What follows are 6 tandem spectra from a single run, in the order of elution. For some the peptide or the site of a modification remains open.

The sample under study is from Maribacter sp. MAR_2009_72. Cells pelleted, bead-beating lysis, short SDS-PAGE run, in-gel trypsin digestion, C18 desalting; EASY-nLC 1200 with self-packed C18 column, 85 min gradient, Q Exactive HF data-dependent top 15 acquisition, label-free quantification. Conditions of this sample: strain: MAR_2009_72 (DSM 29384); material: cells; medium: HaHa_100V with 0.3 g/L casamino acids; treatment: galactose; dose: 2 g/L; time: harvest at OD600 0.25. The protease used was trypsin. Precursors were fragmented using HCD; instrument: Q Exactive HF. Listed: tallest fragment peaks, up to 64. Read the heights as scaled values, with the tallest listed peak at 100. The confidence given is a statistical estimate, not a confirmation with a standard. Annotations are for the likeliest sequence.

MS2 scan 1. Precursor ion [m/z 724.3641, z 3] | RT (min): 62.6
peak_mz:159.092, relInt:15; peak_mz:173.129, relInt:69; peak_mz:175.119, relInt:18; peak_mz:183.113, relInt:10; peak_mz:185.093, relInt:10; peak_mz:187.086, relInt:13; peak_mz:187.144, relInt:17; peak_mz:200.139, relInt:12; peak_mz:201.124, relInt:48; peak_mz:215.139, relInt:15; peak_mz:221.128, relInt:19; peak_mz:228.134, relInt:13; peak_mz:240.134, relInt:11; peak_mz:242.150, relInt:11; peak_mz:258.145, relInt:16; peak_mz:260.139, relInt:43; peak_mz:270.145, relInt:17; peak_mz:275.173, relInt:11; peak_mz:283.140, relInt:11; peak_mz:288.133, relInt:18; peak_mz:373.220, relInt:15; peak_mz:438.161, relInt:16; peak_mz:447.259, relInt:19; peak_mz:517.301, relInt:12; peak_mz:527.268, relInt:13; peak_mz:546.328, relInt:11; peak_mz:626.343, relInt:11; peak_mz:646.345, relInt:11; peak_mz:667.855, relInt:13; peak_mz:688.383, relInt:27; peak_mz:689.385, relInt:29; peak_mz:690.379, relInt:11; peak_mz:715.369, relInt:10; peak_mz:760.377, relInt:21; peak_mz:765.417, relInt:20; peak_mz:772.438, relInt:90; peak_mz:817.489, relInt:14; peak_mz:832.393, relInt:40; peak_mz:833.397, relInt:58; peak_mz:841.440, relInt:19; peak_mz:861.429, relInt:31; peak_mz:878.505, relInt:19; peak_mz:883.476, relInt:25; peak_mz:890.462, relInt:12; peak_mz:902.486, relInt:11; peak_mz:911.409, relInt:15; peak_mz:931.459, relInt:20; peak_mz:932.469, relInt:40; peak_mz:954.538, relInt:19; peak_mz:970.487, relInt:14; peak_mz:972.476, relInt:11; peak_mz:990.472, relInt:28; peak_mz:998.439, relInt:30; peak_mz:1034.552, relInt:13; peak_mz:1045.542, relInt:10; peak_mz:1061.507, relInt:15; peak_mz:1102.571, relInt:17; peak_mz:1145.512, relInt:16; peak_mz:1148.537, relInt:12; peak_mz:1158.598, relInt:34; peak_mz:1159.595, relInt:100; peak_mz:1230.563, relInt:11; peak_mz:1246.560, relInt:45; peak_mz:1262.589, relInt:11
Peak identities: 275.173 y2 | 517.301 y4 | 646.345 y5 | 760.377 y6 | 861.429 y7 | 990.472 y8 | 1061.507 y9 | 1148.537 y10 | 1262.589 y11 | 201.124 b2 | 258.145 y2-NH3 | 972.476 y8-H2O | 183.113 b2-H2O | 270.145 b3-H2O | 890.462 b8-H2O | 173.129 a2
Suggested sequence: ISSVFFNLNSAETNEEIQK selected as M+1
How sure: 98%

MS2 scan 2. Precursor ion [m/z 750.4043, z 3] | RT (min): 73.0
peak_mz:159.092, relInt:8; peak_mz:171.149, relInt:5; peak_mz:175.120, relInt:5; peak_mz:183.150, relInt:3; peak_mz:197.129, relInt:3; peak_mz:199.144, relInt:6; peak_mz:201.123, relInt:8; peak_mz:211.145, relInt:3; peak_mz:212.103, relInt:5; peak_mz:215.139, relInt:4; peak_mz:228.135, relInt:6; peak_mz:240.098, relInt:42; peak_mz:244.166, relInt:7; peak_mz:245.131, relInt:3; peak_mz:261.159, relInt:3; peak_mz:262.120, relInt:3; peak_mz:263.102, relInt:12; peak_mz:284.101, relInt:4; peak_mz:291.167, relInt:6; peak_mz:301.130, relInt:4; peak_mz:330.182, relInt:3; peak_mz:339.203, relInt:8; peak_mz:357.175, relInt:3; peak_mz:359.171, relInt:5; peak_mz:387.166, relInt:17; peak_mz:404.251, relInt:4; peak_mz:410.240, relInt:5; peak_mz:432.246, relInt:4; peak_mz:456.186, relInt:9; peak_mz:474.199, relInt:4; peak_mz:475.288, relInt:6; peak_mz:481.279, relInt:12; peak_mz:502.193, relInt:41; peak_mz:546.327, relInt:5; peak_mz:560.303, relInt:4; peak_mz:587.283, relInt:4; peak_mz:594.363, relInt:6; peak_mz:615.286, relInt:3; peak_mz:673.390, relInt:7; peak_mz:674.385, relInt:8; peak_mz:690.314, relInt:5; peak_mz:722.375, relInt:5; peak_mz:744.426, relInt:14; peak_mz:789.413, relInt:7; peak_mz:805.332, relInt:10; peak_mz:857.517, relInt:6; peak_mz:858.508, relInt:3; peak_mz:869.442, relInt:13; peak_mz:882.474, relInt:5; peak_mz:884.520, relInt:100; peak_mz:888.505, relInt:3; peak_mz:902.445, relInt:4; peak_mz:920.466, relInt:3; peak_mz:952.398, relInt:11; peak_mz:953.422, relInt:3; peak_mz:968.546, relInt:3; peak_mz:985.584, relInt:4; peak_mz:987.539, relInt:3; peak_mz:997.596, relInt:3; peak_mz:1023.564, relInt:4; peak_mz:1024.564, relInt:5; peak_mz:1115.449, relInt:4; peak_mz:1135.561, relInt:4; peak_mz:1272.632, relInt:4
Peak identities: 432.246 y4 | 560.303 y5 | 673.390 y6 | 744.426 y7 | 857.517 y8 | 985.584 y9 | 199.144 b2 | 987.539 b9 | 201.123 y2-NH3 | 968.546 y9-NH3 | 171.149 a2
Suggested sequence: VVLANQTFNFEQIALQDVAK selected as M+1
How sure: 85%
Close rivals: another sequence or form, 15%

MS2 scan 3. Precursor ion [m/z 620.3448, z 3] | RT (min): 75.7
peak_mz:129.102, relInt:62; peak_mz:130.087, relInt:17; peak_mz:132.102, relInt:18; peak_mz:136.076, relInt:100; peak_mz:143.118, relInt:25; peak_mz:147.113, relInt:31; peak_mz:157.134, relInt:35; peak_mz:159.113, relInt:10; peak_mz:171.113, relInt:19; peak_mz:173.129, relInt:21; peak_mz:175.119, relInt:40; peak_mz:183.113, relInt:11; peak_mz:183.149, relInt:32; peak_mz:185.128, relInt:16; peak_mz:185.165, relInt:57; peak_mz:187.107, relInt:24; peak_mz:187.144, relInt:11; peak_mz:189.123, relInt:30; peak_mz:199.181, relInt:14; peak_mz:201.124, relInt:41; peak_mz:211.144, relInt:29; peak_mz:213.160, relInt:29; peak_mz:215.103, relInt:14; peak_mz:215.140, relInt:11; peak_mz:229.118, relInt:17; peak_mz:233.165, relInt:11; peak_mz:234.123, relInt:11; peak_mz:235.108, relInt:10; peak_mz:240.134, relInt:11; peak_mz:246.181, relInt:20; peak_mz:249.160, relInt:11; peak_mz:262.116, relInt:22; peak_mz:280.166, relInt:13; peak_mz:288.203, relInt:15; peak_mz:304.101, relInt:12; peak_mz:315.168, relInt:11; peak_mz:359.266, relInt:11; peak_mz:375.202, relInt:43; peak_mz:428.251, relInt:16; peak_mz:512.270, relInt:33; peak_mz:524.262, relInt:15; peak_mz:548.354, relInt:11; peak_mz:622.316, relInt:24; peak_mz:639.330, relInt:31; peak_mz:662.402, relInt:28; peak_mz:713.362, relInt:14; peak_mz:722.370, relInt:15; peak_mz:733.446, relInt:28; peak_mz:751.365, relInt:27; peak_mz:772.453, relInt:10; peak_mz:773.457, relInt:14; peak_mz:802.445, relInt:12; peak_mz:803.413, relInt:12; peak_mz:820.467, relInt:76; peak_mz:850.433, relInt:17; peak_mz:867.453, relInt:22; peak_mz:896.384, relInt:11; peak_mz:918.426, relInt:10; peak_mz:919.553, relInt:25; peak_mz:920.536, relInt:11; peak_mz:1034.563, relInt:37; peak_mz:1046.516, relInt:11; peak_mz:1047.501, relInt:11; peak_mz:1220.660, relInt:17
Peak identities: 175.119 y1 | 288.203 y2 | 548.354 y4 | 662.402 y5 | 820.467 y7 | 1034.563 y9 | 1220.660 y11 | 213.160 b2 | 428.251 b5 | 185.165 a2 | 315.168 int. VSGA | 375.202 int. NFL | 512.270 int. PLSVD
Suggested sequence: IVSGAPLSVDVSANFLLR selected as M+1
How sure: 40%
Close rivals: another sequence or form, 60%

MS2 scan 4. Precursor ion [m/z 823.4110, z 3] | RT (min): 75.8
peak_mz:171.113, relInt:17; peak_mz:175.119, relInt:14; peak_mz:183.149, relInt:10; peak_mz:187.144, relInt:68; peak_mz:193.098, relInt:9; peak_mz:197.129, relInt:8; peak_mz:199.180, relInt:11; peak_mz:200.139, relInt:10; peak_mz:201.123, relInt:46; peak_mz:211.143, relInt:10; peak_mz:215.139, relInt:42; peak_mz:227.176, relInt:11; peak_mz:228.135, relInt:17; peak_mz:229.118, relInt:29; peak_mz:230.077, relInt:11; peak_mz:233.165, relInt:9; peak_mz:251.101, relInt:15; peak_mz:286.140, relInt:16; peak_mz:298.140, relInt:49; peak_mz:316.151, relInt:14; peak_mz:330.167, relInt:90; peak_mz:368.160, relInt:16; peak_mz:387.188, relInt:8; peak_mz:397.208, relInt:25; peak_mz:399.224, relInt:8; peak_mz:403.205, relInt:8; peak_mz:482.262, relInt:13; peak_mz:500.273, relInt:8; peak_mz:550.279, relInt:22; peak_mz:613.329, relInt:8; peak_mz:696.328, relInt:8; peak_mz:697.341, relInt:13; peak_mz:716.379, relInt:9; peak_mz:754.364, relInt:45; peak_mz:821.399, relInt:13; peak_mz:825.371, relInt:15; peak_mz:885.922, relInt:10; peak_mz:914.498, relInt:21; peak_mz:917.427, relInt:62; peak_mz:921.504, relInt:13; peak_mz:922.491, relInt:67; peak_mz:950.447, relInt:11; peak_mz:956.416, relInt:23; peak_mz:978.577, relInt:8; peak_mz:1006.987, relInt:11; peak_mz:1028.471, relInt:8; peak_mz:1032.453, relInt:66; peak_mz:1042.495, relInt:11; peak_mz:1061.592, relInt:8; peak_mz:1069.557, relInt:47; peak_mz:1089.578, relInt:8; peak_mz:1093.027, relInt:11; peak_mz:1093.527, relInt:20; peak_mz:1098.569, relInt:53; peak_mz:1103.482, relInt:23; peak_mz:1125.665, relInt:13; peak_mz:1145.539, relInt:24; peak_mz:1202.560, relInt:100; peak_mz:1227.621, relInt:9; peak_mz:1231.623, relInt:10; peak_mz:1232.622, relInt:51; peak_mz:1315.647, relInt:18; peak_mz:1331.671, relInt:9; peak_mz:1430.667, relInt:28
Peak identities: nothing assigned
Suggested sequence: not identified

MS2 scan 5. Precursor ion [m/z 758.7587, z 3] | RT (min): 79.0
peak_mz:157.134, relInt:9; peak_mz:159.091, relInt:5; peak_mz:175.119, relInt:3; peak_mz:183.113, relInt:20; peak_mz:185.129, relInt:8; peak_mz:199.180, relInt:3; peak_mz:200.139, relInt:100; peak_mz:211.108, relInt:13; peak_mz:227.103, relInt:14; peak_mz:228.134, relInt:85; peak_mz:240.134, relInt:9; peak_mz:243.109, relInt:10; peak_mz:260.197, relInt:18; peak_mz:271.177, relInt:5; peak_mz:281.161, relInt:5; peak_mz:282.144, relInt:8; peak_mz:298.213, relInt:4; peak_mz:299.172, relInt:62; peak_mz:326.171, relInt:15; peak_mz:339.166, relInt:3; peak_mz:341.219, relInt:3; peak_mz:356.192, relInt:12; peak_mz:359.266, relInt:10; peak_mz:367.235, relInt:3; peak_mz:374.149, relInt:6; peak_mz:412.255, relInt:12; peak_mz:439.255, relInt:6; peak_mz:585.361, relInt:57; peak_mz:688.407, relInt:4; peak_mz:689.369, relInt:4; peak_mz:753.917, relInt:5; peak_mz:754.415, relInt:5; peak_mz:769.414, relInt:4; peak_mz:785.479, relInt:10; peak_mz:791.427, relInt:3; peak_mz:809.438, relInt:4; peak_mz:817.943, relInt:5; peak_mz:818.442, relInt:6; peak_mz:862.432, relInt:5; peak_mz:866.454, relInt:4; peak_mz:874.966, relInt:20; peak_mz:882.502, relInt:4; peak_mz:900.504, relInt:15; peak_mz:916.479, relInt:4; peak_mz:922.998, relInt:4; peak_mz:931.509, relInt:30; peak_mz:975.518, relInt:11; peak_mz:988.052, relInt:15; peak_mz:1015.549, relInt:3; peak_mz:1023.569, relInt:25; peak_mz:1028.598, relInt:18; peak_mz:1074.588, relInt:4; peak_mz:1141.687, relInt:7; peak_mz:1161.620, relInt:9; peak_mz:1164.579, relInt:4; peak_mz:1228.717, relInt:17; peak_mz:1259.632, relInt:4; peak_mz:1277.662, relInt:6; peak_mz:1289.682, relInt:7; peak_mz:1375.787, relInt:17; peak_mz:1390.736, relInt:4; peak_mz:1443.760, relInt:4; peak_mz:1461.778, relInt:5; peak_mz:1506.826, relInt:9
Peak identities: 260.197 y2 | 359.266 y3 | 585.361 y5 | 785.479 y7 | 900.504 y8 | 1028.598 y9 | 1141.687 y10 | 1228.717 y11 | 1375.787 y12 | 1506.826 y13 | 753.917 y13²⁺ | 817.943 y14²⁺ | 874.966 y15²⁺ | 931.509 y16²⁺ | 988.052 y17²⁺ | 1023.569 y18²⁺ | 228.134 b2 | 299.172 b3 | 412.255 b4 | 882.502 y8-H2O | 809.438 y14-NH3²⁺ | 866.454 y15-NH3²⁺ | 922.998 y16-NH3²⁺ | 211.108 b2-NH3 | 281.161 b3-H2O | 282.144 b3-NH3 | 200.139 a2 | 271.177 a3 | 157.134 int. LA-CO | 185.129 int. LA | 227.103 int. PE | 243.109 int. NQ | 298.213 int. LAI | 326.171 int. PEV | 341.219 int. ILN | 356.192 int. LNQ | 374.149 int. NQM | 439.255 int. IPEV | 754.415 y13²⁺ isotope | 818.442 y14²⁺ isotope
Suggested sequence: NLAILNQMFSIKDSIPEVLK selected as M+1
How sure: 99%

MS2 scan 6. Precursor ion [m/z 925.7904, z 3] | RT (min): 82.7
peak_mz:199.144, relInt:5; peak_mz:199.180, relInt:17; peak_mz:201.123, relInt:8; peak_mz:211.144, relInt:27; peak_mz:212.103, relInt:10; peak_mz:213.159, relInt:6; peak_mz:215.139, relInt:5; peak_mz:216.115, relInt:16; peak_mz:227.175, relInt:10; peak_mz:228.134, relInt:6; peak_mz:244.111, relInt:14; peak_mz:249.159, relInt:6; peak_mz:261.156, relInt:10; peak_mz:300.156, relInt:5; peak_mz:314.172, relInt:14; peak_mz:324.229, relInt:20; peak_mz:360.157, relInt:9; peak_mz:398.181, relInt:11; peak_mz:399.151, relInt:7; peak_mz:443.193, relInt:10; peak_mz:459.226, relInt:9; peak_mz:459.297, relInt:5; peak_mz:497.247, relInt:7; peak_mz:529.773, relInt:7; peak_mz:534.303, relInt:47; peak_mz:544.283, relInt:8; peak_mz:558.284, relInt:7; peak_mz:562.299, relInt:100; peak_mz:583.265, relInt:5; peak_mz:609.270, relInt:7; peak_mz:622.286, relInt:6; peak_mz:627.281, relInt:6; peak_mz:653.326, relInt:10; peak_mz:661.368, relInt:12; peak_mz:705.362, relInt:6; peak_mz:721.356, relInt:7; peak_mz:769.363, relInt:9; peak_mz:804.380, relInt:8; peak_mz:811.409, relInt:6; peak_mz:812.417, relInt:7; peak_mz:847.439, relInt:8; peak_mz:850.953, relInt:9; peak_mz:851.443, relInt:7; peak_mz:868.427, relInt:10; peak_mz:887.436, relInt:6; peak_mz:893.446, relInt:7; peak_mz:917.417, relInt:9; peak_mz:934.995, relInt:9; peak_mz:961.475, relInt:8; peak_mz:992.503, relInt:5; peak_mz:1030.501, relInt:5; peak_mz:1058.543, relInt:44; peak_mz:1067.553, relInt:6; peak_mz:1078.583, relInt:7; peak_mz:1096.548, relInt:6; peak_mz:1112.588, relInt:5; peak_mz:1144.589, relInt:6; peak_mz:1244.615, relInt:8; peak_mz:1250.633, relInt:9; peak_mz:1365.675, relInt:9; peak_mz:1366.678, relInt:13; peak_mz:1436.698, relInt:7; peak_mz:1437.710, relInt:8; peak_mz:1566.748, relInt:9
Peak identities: 261.156 y3 | 562.299 y6 | 661.368 y7 | 847.439 y8 | 961.475 y9 | 1058.543 y10 | 529.773 y10²⁺ | 1244.615 y11 | 199.144 b2 | 314.172 b3 | 721.356 b6 | 868.427 b7 | 360.157 int. DML | 398.181 int. WPN | 459.226 int. VDML | 497.247 int. PNWV
Suggested sequence: VVDMLYFPM[Oxidation]VDTTWPNWVPGFGGK selected as M+3
How sure: 90%